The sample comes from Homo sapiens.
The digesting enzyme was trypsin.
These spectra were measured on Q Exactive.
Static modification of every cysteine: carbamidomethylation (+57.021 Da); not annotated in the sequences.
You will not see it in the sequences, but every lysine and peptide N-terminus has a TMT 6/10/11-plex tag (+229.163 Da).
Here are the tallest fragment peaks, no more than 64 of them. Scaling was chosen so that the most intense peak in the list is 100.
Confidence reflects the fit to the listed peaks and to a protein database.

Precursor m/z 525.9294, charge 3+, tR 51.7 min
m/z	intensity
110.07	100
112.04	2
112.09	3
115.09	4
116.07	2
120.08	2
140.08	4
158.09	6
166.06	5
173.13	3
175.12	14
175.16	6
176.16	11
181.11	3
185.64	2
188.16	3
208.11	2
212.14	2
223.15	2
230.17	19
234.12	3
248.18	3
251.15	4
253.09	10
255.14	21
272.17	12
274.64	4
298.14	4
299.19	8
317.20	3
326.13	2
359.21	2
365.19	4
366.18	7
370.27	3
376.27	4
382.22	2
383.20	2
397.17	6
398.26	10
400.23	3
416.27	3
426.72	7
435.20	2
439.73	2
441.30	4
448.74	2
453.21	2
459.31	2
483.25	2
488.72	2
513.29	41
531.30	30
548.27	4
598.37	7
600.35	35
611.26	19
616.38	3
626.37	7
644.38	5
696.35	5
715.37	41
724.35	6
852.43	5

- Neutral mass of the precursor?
  Evaluating 3 × (m/z − 1.00728) gives 1574.766 Da.

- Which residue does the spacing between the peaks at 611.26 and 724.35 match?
  The spacing of 113.09 matches leucine or isoleucine (L/I), whose residue mass is 113.08.

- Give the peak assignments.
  {"175.12": "y1", "272.17": "y2", "400.23": "y3", "600.35": "y5", "715.37": "y6", "852.43": "y7", "426.72": "y7²⁺", "397.17": "b1", "611.26": "b3", "724.35": "b4", "488.72": "b6²⁺", "158.09": "y1-NH3", "255.14": "y2-NH3", "383.20": "y3-NH3", "398.26": "b2-H3PO4", "513.29": "b3-H3PO4", "626.37": "b4-H3PO4", "382.22": "b5-H3PO4²⁺", "439.73": "b6-H3PO4²⁺", "483.25": "b7-H3PO4²⁺", "696.35": "a4", "223.15": "int IH-CO", "251.15": "int IH", "253.09": "int HD", "366.18": "int DIH", "453.21": "int IHDS", "110.07": "immonium H", "112.09": "immonium R-NH3", "230.17": "intact tag"}

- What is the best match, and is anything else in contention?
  {"S(+79.97)VDIHDSIQPR": "99%"}

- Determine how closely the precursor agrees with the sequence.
  With a calculated m/z of 525.9292, the error comes to +0.4 ppm.

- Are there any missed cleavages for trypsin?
  Zero.

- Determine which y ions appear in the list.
  y1, y2, y3, y5, y6 and y7.